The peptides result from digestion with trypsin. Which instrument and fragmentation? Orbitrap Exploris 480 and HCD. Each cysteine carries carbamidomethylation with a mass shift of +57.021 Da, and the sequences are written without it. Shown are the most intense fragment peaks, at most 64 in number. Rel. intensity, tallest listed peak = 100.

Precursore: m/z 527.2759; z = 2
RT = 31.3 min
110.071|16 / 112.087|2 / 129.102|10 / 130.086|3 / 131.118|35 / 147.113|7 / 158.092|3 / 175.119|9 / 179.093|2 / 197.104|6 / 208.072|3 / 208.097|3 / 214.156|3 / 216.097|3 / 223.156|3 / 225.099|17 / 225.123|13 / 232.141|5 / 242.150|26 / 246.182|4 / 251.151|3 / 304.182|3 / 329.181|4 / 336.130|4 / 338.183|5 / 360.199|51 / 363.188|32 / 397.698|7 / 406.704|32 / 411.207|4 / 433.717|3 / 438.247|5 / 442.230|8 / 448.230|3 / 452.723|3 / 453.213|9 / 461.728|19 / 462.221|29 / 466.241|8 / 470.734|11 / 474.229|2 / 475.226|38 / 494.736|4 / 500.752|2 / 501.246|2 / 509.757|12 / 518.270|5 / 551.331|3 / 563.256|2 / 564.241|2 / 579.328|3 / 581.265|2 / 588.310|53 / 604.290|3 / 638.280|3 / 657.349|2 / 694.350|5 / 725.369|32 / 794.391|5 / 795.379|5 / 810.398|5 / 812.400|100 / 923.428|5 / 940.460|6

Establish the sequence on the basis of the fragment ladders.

Given a precursor m/z of 527.2759 and a charge of 2+, the neutral mass equals 1052.537 Da.

We read the y series from the C-terminus, starting from water plus a proton (19.018):
y1 175.119: +156.101 = R
y2 232.141: +57.022 = G
y3 360.199: +128.058 = Q
y4 475.226: +115.027 = D
y5 588.310: +113.084 = L/I
y6 725.369: +137.059 = H
y7 812.400: +87.031 = S
y8 940.460: +128.060 = Q
From the final y ion to the full peptide (MH+): 113.08 = L/I

The b ions, taken from the N-terminus, build up from a proton (1.007):
b2 242.150: +241.143 = a gap, perhaps L/I + Q
b3 329.181: +87.031 = S
b4 466.241: +137.060 = H
b5 579.328: +113.087 = L/I
b6 694.350: +115.022 = D
Spacing between the final b ion and MH+ minus water: 341.18 = a gap, left open

Peptide: LQSHIDQGR | calculated mass: 1052.536 Da. Telling L from I takes more than these masses.

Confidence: 99%
Annotated peaks:
- y1, 175.119
- y2, 232.141
- y3, 360.199
- y4, 475.226
- y5, 588.310
- y6, 725.369
- y6++, 363.188
- y7, 812.400
- y7++, 406.704
- y8, 940.460
- y8++, 470.734
- b2, 242.150
- b3, 329.181
- b4, 466.241
- b5, 579.328
- b6, 694.350
- y1-NH3, 158.092
- y7-H2O, 794.391
- y7-NH3, 795.379
- y7-H2O++, 397.698
- y8-NH3, 923.428
- y8-H2O++, 461.728
- y8-NH3++, 462.221
- b2-NH3, 225.123
- b4-H2O, 448.230
- a2, 214.156
- a4, 438.247
- a5, 551.331
- precursor-H2O++, 518.270
- SH-CO internal, 197.104
- QS internal, 216.097
- HI-CO internal, 223.156
- SH internal, 225.099
- HI internal, 251.151
- SHI internal, 338.183
- SHID internal, 453.213
- imm(H), 110.071
- imm(R-NH3), 112.087